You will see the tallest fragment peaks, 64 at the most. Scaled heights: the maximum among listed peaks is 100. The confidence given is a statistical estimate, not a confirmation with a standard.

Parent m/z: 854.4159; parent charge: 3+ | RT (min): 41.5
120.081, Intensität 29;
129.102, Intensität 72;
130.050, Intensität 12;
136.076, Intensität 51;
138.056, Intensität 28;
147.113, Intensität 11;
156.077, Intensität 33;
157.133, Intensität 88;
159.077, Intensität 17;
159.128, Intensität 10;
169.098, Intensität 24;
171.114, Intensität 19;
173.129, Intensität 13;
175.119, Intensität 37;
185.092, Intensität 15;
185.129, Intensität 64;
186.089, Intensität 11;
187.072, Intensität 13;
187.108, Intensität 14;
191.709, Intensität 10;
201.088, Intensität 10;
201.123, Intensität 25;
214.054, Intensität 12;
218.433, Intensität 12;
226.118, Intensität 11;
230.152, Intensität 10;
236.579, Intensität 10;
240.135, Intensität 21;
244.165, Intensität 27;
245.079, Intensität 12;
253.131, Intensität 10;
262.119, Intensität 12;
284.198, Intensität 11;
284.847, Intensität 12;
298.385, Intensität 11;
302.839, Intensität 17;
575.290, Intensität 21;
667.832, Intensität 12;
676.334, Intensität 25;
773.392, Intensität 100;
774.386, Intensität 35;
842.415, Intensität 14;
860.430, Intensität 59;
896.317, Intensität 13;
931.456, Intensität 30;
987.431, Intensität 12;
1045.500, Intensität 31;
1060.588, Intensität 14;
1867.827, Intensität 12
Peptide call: AIVTDENDRVAGQFNASPTGANSAR
Probability correct: 90%
Runners-up: nothing close
Modified residues: none | Molecular formula: C105H169N35O40 | Calculated monoisotopic mass: 2560.2266 Da | Precursor error: -0.3 ppm | Explained intensity: 57%
Identified fragments:
* 773.392 = y8
* 157.133 = a2
* 185.129 = b2
* 860.430 = y9
* 175.119 = y1
* 774.386 = y16 2+
* 1045.500 = y11
* 931.456 = y10
* 120.081 = immonium F
* 676.334 = y7
* 201.123 = internal-VT
* 575.290 = y6
* 171.114 = internal-VA
* 159.077 = internal-AS
* 185.092 = internal-SP
* 842.415 = y9-H2O
* 173.129 = internal-VT-CO
* 245.079 = internal-DE
* 262.119 = internal-FN
* 186.089 = internal-GQ
* 284.198 = b3

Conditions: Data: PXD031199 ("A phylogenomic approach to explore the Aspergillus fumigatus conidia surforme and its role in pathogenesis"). Enzyme: trypsin. What were the spectra measured on? Q Exactive HF.